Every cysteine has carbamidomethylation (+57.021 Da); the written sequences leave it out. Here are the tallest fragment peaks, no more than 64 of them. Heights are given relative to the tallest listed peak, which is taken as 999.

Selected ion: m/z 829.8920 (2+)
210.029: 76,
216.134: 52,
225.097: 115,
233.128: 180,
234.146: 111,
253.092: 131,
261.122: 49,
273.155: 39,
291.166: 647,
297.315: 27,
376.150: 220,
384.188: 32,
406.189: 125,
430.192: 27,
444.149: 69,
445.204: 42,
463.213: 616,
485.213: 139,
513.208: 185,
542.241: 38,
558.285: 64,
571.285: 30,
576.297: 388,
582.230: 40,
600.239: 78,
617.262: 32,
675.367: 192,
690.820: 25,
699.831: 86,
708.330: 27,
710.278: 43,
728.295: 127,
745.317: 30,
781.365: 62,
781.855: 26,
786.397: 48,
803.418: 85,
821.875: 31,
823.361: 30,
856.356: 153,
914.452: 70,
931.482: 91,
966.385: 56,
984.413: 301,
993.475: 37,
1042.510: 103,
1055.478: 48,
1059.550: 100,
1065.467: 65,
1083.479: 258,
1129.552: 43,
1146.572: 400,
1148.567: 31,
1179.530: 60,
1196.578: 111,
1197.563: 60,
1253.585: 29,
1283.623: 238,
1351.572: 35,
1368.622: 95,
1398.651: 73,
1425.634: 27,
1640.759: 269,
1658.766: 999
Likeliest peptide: PYDHSQQQVLGDGSK (99%)
PTMs: none
Intensity explained: 88%
Backbone bonds with an ion: 13 of 14
Residues the ladder does not order: S14-K15
Assignments:
234.146,y2
291.166,y3
406.189,y4
463.213,y5
576.297,y6
675.367,y7
803.418,y8
931.482,y9
1059.550,y10
1146.572,y11
1283.623,y12
1398.651,y13
699.831,y13^2+
781.365,y14^2+
261.122,b2
376.150,b3
513.208,b4
600.239,b5
728.295,b6
856.356,b7
984.413,b8
1083.479,b9
542.241,b9^2+
1196.578,b10
1253.585,b11
1368.622,b12
1425.634,b13
216.134,y2-H2O
273.155,y3-H2O
445.204,y5-H2O
558.285,y6-H2O
786.397,y8-NH3
914.452,y9-NH3
1042.510,y10-NH3
1129.552,y11-NH3
690.820,y13-H2O^2+
582.230,b5-H2O
710.278,b6-H2O
1065.467,b9-H2O
1179.530,b10-NH3
1351.572,b12-NH3
233.128,a2
485.213,a4
1658.766,prec
225.097,int(HS)
253.092,int(DH)

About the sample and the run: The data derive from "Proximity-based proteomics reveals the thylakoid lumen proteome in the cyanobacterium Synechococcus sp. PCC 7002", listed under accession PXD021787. The study's record names Synechococcus sp. and Picosynechococcus sp. PCC 7002. The sample: strain: PCC 7002; material: cells; medium: A+ medium, 37 °C, continuous light; treatment: biotin-phenol 2.5 mM 30 min then H2O2 10 mM 1 min (APEX2 labelling); extract: streptavidin enrichment of biotinylated proteins, on-bead trypsin digest. Protease: trypsin. What were the spectra measured on? Q Exactive HF-X. Fragment peaks have been charge-reduced to 1+ wherever their charge could be determined.